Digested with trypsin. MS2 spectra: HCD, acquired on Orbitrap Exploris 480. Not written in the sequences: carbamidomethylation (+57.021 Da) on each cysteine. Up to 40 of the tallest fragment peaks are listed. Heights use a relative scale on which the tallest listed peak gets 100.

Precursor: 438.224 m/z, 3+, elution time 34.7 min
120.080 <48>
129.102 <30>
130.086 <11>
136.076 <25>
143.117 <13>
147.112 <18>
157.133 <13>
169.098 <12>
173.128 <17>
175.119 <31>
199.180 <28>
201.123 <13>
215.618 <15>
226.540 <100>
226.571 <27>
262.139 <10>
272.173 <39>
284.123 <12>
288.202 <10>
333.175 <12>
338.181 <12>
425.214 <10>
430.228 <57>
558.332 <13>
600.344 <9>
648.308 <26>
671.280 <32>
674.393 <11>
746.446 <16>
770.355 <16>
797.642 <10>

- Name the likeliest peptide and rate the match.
  SLHSMDVLPADK
Conf.: almost certain, 99%

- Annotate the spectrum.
  y_1-H2O at 129.102 | y_1-NH3 at 130.086 | y_1 at 147.112 | a_2 at 173.128 | b_2 at 201.123 | y_4(2+) at 215.618 | y_2 at 262.139 | internal PAD at 284.123 | y_3 at 333.175 | b_3 at 338.181 | b_4 at 425.214 | y_4 at 430.228 | b_6 at 671.280 | b_7 at 770.355